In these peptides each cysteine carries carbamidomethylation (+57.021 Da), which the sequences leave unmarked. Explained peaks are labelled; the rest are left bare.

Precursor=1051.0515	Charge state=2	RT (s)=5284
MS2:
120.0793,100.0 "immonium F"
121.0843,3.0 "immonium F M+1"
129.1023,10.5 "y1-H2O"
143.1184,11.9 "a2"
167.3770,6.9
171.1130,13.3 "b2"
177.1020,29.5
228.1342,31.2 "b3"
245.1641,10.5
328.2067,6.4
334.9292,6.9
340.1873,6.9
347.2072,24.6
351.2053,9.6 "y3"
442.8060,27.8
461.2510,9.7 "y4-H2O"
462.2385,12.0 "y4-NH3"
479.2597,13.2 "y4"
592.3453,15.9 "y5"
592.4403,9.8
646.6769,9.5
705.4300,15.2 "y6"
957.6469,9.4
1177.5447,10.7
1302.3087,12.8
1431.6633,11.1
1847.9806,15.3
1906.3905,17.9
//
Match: GLGFFTTTEAEEILLQGFK, 90%
Modifications: none
Chemical formula: C98H149N21O30
Calculated mass: 2100.0779 Da
Error: +5.0 ppm
Explained intensity: 53%
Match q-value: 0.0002
Order not shown by the fragments: G1-L2, F4-I13, G17-K19

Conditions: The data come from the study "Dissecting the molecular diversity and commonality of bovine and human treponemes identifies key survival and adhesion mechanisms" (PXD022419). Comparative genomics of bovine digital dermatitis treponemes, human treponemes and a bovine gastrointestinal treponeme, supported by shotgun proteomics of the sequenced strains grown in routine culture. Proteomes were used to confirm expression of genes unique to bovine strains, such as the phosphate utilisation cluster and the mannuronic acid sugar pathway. Experimental condition: material: cell pellet. Proteolysis was carried out with trypsin. Spectrometer: Q Exactive.